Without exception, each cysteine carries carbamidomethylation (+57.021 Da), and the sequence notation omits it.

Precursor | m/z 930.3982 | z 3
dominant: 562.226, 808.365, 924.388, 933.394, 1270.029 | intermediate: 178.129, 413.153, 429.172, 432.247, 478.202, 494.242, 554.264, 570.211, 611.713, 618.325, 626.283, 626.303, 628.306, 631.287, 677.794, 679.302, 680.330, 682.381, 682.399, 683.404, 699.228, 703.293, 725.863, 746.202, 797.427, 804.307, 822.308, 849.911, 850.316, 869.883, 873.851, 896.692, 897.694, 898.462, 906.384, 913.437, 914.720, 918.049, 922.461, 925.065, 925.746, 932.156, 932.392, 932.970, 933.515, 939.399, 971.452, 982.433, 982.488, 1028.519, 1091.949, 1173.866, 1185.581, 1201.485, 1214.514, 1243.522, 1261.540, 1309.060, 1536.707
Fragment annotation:
682.399	y6
797.427	y7 +D
1185.581	y11
680.330	y13(2+) +SS
1270.029	y24(2+)
494.242	b4
808.365	b7 +NAE
939.399	b8 +M
628.306	y12-NH3(2+)
562.226	b10-H2O(2+)
822.308	b16-H2O(2+)
429.172	int. NENA
Peptide call: LHNENAEMDSDSSSSGTETDLHGSLR, strong, 90%
PTMs: none
Chemical formula: C109H173N35O49S
Calculated mass: 2788.1842 Da
Bonds covered: 8 of 25
Organism: Homo sapiens
Neutral mass: 2788.173 Da
Stretches of unproven order: L1-H2, N3-E4, N5-E7, D9-S13, G16-T19, L21-R26

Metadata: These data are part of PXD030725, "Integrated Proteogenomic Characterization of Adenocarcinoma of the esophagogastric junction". The sample was sourced from Homo sapiens. Conditions of this sample: material: esophagogastric junction tissue. Digestion of the proteins employed trypsin. The data come from autoflex.